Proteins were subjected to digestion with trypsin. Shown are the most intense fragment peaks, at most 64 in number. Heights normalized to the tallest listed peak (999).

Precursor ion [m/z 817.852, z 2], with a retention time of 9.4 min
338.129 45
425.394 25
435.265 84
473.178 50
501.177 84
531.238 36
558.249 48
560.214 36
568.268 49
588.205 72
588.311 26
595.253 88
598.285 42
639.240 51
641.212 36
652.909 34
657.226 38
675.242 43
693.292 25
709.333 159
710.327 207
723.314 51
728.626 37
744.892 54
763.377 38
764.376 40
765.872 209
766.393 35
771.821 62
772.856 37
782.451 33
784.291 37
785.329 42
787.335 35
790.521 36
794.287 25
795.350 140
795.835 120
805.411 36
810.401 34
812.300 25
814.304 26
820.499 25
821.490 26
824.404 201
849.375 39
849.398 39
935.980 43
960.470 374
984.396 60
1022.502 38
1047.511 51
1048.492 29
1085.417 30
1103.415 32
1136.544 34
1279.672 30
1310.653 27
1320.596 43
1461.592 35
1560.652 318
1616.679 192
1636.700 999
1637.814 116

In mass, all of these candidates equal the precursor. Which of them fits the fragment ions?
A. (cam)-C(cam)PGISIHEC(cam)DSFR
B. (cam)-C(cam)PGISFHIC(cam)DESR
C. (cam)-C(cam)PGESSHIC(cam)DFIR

(cam)-C(cam)PGESSHIC(cam)DFIR, listed as C. Matched b and y ions per candidate: 2 for A, 2 for B and 11 for C.

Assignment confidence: 90%
Peak assignments:
y3 435.265
y5 710.327
y7 960.470
y8 1047.511
y11 1320.596
y12++ 709.333
b4 501.177
b5 588.205
b6 675.242
b7 812.300
b9 1085.417
y5-NH3 693.292
y6-H2O 805.411
b6-H2O 657.226
b7-H2O 794.287
a4 473.178
a5 560.214